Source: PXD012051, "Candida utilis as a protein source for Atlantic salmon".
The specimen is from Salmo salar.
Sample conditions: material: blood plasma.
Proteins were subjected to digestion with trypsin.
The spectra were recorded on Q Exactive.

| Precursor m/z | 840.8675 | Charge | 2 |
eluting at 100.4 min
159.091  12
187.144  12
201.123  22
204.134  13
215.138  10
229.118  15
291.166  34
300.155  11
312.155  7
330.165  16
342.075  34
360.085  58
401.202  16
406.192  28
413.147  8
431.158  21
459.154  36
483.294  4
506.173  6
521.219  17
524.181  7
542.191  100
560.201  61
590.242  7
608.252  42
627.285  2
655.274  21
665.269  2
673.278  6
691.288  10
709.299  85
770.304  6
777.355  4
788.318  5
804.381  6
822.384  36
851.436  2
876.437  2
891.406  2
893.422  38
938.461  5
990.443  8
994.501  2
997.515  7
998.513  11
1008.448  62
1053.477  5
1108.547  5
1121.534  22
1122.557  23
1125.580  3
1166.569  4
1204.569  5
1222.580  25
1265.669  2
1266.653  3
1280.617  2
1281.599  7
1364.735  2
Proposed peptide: C[Pyro-carbamidomethyl]SEVTLDAITSDDSGK - more likely than not
Peak identities:
542.19 b5-H2O
709.30 y7
1008.45 y10
560.20 b5
360.09 b3
608.25 y6
893.42 y9
822.38 y8
459.15 b4
291.17 y3
342.08 b3-H2O
406.19 y4
1222.58 y12
1121.53 y11
201.12 int. VT
655.27 b6-H2O
431.16 a4
521.22 y5
330.17 int. EVT
401.20 int. TLDA
229.12 int. EV
204.13 y2
187.14 int. TL-CO
300.16 int. LDA
215.14 int. TL
691.29 y7-H2O
990.44 y10-H2O
312.16 int. EVT-H2O
590.24 y6-H2O
770.30 b7-H2O
1204.57 y12-H2O
788.32 b7